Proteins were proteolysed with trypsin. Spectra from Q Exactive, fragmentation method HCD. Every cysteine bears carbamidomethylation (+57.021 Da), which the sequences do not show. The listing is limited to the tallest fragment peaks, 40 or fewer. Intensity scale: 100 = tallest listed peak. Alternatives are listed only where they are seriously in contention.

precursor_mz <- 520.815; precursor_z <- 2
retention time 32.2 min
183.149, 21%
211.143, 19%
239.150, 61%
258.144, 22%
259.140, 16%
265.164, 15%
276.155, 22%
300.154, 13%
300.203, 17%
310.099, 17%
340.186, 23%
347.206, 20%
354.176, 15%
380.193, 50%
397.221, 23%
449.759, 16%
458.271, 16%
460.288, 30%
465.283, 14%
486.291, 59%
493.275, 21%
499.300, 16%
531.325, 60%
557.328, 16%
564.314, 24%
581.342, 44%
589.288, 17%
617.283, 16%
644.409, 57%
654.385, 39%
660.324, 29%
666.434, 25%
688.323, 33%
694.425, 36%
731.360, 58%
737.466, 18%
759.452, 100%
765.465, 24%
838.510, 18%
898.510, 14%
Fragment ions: y2-17 259.140 | b2-17 265.164 | int(DIA) 300.154 | y3 347.206 | b3-17 380.193 | b3 397.221 | y8-17^2 449.759 | y8^2 458.271 | y4 460.288 | b4-17 493.275 | y5 531.325 | b5-17 564.314 | b5 581.342 | y6 644.409 | a6 666.434 | b6 694.425 | a7 737.466 | b7 765.465 | y8-17 898.510
Suggested sequence: [Delta:H(2)C(2)]-VRDIAIATR
Certainty: 90%
Other possibilities: none found
Theoretical neutral mass: 1039.6138 Da | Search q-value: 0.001 | Order not shown by the fragments: R2-D3, T8-R9